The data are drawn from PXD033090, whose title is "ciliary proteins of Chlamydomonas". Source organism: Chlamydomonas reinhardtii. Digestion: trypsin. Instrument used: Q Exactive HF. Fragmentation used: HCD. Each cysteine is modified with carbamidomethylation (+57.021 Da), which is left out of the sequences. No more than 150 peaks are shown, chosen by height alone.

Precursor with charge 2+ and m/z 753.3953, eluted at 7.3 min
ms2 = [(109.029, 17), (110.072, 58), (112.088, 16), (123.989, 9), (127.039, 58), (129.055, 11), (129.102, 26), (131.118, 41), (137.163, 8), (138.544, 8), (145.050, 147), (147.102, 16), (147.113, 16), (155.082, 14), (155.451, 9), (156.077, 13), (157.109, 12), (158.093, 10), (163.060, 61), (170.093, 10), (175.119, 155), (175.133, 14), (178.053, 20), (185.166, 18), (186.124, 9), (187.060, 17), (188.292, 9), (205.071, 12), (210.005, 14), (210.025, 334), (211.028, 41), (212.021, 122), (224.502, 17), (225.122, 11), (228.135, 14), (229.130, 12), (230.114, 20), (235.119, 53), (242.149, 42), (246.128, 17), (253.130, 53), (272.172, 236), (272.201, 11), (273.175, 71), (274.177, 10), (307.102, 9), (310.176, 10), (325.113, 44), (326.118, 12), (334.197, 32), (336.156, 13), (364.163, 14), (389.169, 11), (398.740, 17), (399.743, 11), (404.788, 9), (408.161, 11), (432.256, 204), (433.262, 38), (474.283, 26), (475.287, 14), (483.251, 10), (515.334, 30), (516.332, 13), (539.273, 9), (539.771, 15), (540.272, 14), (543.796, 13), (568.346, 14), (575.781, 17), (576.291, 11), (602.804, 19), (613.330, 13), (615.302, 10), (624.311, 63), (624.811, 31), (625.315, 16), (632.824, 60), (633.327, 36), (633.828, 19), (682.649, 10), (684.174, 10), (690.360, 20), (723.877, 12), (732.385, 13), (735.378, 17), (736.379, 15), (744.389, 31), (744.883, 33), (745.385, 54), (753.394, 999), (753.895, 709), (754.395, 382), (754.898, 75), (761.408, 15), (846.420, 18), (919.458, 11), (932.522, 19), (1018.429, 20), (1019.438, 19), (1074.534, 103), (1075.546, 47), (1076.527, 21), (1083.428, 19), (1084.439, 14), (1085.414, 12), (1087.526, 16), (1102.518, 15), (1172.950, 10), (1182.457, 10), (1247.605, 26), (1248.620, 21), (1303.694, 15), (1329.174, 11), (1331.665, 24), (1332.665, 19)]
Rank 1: LQPHERPTDSVAR
ID confidence: probable
Modifications: none
Formula: C63H104N22O21
Calculated monoisotopic mass: 1504.7746 Da
Error: +0.9 ppm
Matched intensity: 59%
Backbone bonds with an ion: 4 of 12
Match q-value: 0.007
Peak labels:
175.119: y1
432.256: y4
745.385: y7
632.824: y11²⁺
242.149: b2
761.408: b6
1074.534: b9
1331.665: b12
157.109: y1-H2O
158.093: y1-NH3
229.130: y2-NH3
575.781: y10-NH3²⁺
1247.605: y11-NH3
624.311: y11-NH3²⁺
225.122: b2-NH3
744.389: parent-H2O²⁺
744.883: parent-NH3²⁺
753.394: parent²⁺
364.163: int. PHE
110.072: imm(H)
112.088: imm(R-NH3)
433.262: y4 iso1
624.811: y11-NH3²⁺ iso1
625.315: y11-NH3²⁺ iso2
633.327: y11²⁺ iso1
633.828: y11²⁺ iso2
753.895: parent²⁺ iso1
754.395: parent²⁺ iso2
754.898: parent²⁺ iso3
1075.546: b9 iso1
1332.665: b12 iso1